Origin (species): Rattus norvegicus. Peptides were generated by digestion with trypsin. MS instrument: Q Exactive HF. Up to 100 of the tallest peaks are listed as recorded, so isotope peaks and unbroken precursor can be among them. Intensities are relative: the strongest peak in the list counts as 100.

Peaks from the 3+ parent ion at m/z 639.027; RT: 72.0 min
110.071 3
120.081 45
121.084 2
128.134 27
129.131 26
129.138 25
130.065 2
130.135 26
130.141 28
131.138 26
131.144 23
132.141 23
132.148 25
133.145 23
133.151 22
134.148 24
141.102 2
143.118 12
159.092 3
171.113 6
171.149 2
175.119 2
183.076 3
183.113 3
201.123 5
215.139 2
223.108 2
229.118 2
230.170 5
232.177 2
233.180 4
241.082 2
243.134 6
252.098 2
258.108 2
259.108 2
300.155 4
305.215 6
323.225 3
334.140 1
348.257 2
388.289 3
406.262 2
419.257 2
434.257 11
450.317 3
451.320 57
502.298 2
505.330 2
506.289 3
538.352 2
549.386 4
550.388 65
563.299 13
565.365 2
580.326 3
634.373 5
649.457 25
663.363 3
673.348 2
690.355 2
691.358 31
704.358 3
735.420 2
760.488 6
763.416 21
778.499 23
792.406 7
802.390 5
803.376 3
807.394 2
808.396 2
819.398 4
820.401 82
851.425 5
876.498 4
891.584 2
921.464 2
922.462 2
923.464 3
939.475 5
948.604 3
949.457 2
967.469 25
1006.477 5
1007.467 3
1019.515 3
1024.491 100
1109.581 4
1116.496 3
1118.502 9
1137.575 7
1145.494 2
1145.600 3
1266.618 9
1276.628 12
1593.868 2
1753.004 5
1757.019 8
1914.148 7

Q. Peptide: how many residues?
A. The peptide has 11 residues.

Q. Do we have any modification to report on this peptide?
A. Yes. Mods: a TMTpro tag on the N-terminus and a TMTpro tag on K11.

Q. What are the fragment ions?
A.
- y1 +K[TMTpro], 451.320
- y2 +V, 550.388
- y3 +V, 649.457
- y4 +E, 778.499
- y5 +I, 891.584
- y6 +G, 948.604
- b1 +[TMTpro]-E, 434.257
- b2 +E, 563.299
- b3 +Q, 691.358
- b4 +E, 820.401
- b5 +F, 967.469
- b6 +G, 1024.491
- b7 +I, 1137.575
- b8 +E, 1266.618
- y4-H2O, 760.488
- b3-H2O, 673.348
- b4-H2O, 802.390
- b4-NH3, 803.376
- b5-H2O, 949.457
- b6-H2O, 1006.477
- b6-NH3, 1007.467
- a1, 406.262
- a3, 663.363
- a4, 792.406
- a5, 939.475
- a7, 1109.581
- internal GI-CO, 143.118
- internal GI, 171.113
- internal EV-CO, 201.123
- internal IE-CO, 215.139
- internal EV, 229.118
- internal IE, 243.134
- internal EQ, 258.108
- internal GIE, 300.155
- internal EFG, 334.140
- Imm-F, 120.081
- intact tag, 305.215
- reporter ion, 128.134
- reporter ion, 129.131
- reporter ion, 129.138
- reporter ion, 130.135
- reporter ion, 130.141
- reporter ion, 131.138
- reporter ion, 131.144
- reporter ion, 132.141
- reporter ion, 132.148
- reporter ion, 133.145
- reporter ion, 133.151
- reporter ion, 134.148
- Imm-F 13C, 121.084

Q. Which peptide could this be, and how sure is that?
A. [TMTpro]-EEQEFGIEVVK[TMTpro] 99%

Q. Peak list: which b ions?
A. b1, b2, b3, b4, b5, b6, b7 and b8.